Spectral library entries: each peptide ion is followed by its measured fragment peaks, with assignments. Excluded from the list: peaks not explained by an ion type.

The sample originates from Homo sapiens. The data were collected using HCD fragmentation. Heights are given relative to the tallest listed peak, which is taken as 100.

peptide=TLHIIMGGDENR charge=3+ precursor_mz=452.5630
110.072;13 (immonium H) | 115.050;3 (int. GG) | 158.092;3 (y(1)-NH3) | 173.056;3 (int. GD) |
175.119;9 (y(1)) | 187.144;5 (a(2)) | 189.069;2 (int. MG) | 217.082;2 (int. DE-CO) |
223.155;7 (int. LH-CO) | 230.077;3 (int. GGD) | 245.077;2 (int. DE) | 251.150;12 (int. LH) |
267.119;2 (y(4) 2+) | 272.135;6 (y(2)-NH3) | 289.162;27 (y(2)) | 334.187;5 (b(3)-H2O) |
352.198;53 (b(3)) | 364.235;9 (int. LHI) | 400.193;9 (y(3)-H2O) | 401.177;4 (y(3)-NH3) |
418.205;31 (y(3)) | 437.287;7 (a(4)) | 447.271;2 (b(4)-H2O) | 465.282;46 (b(4)) |
515.221;2 (y(4)-H2O) | 533.231;21 (y(4)) | 550.372;6 (a(5)) | 560.354;4 (b(5)-H2O) |
578.367;28 (b(5)) | 590.253;23 (y(5)) | 629.263;4 (y(6)-H2O) | 630.246;4 (y(6)-NH3) |
647.275;100 (y(6)) | 709.405;3 (b(6)) | 778.313;15 (y(7)) | 891.401;2 (y(8))
Confidence: secure, 99%

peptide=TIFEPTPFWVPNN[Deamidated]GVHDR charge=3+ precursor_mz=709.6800
110.071;4 (immonium H) | 120.081;39 (immonium F) | 159.092;35 (immonium W) | 171.113;8 (int. PT-CO) |
175.119;34 (y(1)) | 181.097;6 (int. PT-H2O) | 187.144;100 (a(2)) | 199.108;12 (int. PT) |
212.103;8 (int. PN) | 215.139;36 (b(2)) | 217.133;21 (int. PF-CO) | 245.128;27 (int. PF) |
249.123;18 (int. FE-CO) | 277.118;13 (int. FE) | 290.145;4 (y(2)) | 334.153;4 (int. FW) |
362.207;6 (b(3)) | 427.202;5 (y(3)) | 431.207;29 (int. PFW) | 443.230;4 (int. PTPF) |
455.212;15 (y(8) 2+) | 526.272;7 (y(4)) | 530.278;10 (int. PFWV) | 566.272;5 (y(5)-NH3) |
583.295;65 (y(5)) | 680.306;5 (y(6)-H2O) | 698.321;32 (y(6)) | 728.375;4 (int. PTPFWV) |
795.338;4 (y(7)-NH3) | 812.365;13 (y(7)) | 891.406;6 (y(8)-H2O) | 892.391;10 (y(8)-NH3) |
909.418;86 (y(8)) | 933.472;4 (b(8)) | 1008.490;12 (y(9)) | 1194.564;10 (y(10)) |
1438.686;5 (y(12))
Confidence: secure, 99%

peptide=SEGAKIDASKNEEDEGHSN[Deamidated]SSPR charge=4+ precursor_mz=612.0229
110.072;18 (immonium H) | 112.087;6 (immonium R-NH3) | 272.172;11 (y(2)) | 300.155;35 (int. IDA) |
387.187;7 (int. IDAS) | 421.690;22 (y(8) 2+) | 446.235;41 (y(4)) | 477.208;8 (y(9)-H2O 2+) |
486.213;8 (y(9) 2+) | 488.162;7 (int. NEED) | 543.726;25 (y(10) 2+) | 561.263;18 (y(5)) |
599.242;26 (y(11)-H2O 2+) | 608.248;71 (y(11) 2+) | 648.295;46 (y(6)) | 663.763;23 (y(12)-H2O 2+) |
672.769;33 (y(12) 2+) | 720.786;6 (y(13)-H2O 2+) | 721.278;10 (y(13)-NH3 2+) | 729.790;100 (y(13) 2+) |
785.354;10 (y(7)) | 842.374;22 (y(8)) | 971.414;17 (y(9)) | 1086.447;10 (y(10)) |
1215.483;16 (y(11))
Confidence: secure, 99%

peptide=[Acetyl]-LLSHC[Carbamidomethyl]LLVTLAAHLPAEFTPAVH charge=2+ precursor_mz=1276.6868
110.071;27 (immonium H) | 156.076;56 (y(1)) | 255.144;16 (y(2)) | 423.234;100 (y(4)) |
475.265;10 (b(4)-H2O) | 493.273;12 (b(4)) | 524.278;12 (y(5)) | 625.313;9 (a(5)) |
653.303;38 (b(5)) | 671.343;11 (y(6)) | 766.389;38 (b(6)) | 879.471;54 (b(7)) |
968.480;74 (y(9)) | 978.537;49 (b(8)) | 1056.566;14 (b(19)-H2O 2+) | 1057.073;28 (b(19)-H2O 2+ 13C) |
1061.580;25 (b(9)-H2O) | 1065.569;13 (b(19) 2+) | 1066.063;25 (b(19) 2+ 13C) | 1079.596;12 (b(9)) |
1081.565;21 (y(10)) | 1199.151;8 (b(22) 2+) | 1218.600;19 (y(11)) | 1263.701;19 (b(11)) |
1264.708;20 (b(11) 13C) | 1268.175;63 (p-NH3 2+) | 1289.652;23 (y(12)) | 1334.735;14 (b(12)) |
1360.698;31 (y(13)) | 1361.698;31 (y(13) 13C) | 1471.810;34 (b(13)) | 1574.828;39 (y(15)) |
1575.830;48 (y(15) 13C) | 1584.883;36 (b(14)) | 1585.891;48 (b(14) 13C) | 1673.886;29 (y(16)) |
1674.897;35 (y(16) 13C) | 1786.957;18 (y(17)) | 1900.023;11 (y(18))
Confidence: secure, 99%

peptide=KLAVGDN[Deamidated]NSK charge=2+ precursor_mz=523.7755
101.107;4 (a(1)) | 129.102;100 (y(1)-H2O) | 130.086;10 (y(1)-NH3) | 147.113;15 (y(1)) |
234.145;9 (y(2)) | 348.187;4 (y(3)) | 463.212;4 (y(4)) | 635.260;8 (y(6)) |
734.330;6 (y(7)) | 805.367;12 (y(8)) | 918.448;6 (y(9))
Confidence: secure, 98%

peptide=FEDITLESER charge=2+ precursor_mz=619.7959
120.080;71 (immonium F) | 158.093;2 (y(1)-NH3) | 175.118;11 (y(1)) | 187.143;2 (int. IT-CO) |
215.139;2 (int. IT) | 245.076;2 (int. ED) | 249.122;62 (a(2)) | 277.117;30 (b(2)) |
312.156;2 (int. DIT-H2O) | 330.167;2 (int. DIT) | 391.190;18 (y(3)) | 392.143;62 (b(3)) |
520.234;18 (y(4)) | 633.317;34 (y(5)) | 734.364;97 (y(6)) | 847.445;33 (y(7)) |
944.460;3 (y(8)-H2O) | 962.476;100 (y(8)) | 1091.521;17 (y(9))
Confidence: secure, 99%